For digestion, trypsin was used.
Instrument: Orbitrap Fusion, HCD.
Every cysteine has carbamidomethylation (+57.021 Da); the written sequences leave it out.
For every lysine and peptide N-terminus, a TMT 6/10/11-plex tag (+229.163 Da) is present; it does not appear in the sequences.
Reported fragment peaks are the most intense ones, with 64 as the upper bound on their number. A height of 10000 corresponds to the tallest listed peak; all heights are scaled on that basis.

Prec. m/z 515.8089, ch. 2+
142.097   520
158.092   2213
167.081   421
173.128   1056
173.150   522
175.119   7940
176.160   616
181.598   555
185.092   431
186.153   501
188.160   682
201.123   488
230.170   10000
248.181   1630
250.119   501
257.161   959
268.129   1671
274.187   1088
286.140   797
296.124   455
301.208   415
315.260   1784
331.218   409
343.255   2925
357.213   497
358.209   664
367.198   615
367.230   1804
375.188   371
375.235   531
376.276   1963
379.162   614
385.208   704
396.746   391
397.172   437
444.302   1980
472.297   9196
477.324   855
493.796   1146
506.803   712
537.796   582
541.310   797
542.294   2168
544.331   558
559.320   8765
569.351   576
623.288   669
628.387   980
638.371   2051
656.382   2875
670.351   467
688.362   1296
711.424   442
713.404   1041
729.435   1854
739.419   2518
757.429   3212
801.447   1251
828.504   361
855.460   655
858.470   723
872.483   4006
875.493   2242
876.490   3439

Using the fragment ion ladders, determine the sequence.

For the precursor at m/z 515.8089 in charge state 2+, the neutral mass is 1029.603 Da.

y ions in order from the C-terminus, measured from water plus a proton (19.018):
y1 175.119: +156.101 = R
y2 274.187: +99.068 = V
y3 375.235: +101.048 = T
y5 559.320: +184.085 = perhaps P + S (order unknown)
y6 688.362: +129.042 = E
The gap from the last y ion to the whole peptide (MH+) is 342.25, which corresponds to L/I with the terminal +229.16

b series, reading in from the N-terminus, initial value a proton (1.007):
b1 343.255: +342.248 = L/I with the terminal +229.16
b2 472.297: +129.042 = E
b3 569.351: +97.054 = P
b4 656.382: +87.031 = S
b5 757.429: +101.047 = T
Between the last b ion and the whole peptide (MH+ - H2O): 255.17 = perhaps R + V (order unknown)

Spectrum assigned to LEPSTVR (calc. 1029.602 Da). Note that the steps do not separate L from I.

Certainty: 0.99
Peak identities:
158.092	y1-NH3
167.081	PS-H2O internal
173.128	TV-CO internal
175.119	y1
185.092	PS internal
201.123	TV internal
230.170	intact tag
257.161	y2-NH3
268.129	PST-H2O internal
274.187	y2
286.140	PST internal
315.260	a1
343.255	b1
358.209	y3-NH3
375.235	y3
385.208	PSTV internal
444.302	a2
472.297	b2
506.803	precursor-H2O++
541.310	y5-H2O
542.294	y5-NH3
559.320	y5
569.351	b3
628.387	a4
638.371	b4-H2O
656.382	b4
670.351	y6-H2O
688.362	y6
729.435	a5
739.419	b5-H2O
757.429	b5